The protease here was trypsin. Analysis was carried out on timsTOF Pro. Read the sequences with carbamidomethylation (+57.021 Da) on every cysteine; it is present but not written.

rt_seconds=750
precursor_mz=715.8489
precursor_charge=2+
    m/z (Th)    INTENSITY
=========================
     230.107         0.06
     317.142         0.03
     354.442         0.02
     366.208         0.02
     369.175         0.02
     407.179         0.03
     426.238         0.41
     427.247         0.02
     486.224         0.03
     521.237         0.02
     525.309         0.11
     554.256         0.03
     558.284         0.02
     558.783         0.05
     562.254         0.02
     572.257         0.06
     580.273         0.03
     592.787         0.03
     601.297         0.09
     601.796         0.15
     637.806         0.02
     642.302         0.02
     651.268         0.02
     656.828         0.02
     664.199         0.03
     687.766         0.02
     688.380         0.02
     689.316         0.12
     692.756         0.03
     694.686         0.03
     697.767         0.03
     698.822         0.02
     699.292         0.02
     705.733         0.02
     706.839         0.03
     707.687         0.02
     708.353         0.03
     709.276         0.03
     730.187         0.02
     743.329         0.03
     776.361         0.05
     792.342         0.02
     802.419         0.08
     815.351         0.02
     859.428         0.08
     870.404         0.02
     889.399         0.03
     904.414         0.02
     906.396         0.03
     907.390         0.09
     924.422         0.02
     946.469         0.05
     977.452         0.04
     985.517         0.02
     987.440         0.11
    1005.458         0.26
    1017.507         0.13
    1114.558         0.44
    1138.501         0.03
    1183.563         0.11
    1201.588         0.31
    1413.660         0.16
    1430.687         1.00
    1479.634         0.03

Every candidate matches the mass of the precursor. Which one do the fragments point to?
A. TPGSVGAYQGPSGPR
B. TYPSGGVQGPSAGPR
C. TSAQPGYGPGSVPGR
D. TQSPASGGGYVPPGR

D, TQSPASGGGYVPPGR.

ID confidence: very strong, 99%
Peak assignments:
y4: 426.238
y5: 525.309
y6: 688.380
y8: 802.419
y9: 859.428
y10: 946.469
y11: 1017.507
y12: 1114.558
y13: 1201.588
y13^2: 601.297
b3: 317.142
b6: 572.257
b9: 743.329
b10: 906.396
b11: 1005.458
y13-H2O: 1183.563
y13-NH3^2: 592.787
y14-NH3^2: 656.828
b6-H2O: 554.256
b11-H2O: 987.440
prec-H2O^2: 706.839
prec: 1430.687